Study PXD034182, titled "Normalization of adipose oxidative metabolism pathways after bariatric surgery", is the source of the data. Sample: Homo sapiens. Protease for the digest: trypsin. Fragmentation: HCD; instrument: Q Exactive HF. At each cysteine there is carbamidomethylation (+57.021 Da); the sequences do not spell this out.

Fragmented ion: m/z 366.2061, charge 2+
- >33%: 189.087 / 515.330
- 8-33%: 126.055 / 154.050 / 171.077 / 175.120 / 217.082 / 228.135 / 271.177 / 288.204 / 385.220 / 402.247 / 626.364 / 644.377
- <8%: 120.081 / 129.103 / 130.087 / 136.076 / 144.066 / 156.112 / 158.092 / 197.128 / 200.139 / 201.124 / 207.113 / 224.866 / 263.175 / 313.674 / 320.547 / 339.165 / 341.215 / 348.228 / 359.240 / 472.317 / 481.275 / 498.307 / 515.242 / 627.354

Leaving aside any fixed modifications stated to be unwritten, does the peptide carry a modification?
Negative.

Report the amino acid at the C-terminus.
The residue is arginine (R).

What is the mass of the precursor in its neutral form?
Result 730.398 Da; calc: (m/z − 1.00728) × 2.

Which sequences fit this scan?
{"STSPLAR": "85%"}

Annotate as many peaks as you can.
158.092 (y(1)-NH3), 171.077 (b(2)-H2O), 175.120 (y(1)), 189.087 (b(2)), 359.240 (y(3)), 626.364 (y(6)-H2O), 627.354 (y(6)-NH3), 644.377 (y(6))

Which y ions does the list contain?
y1, y3 and y6.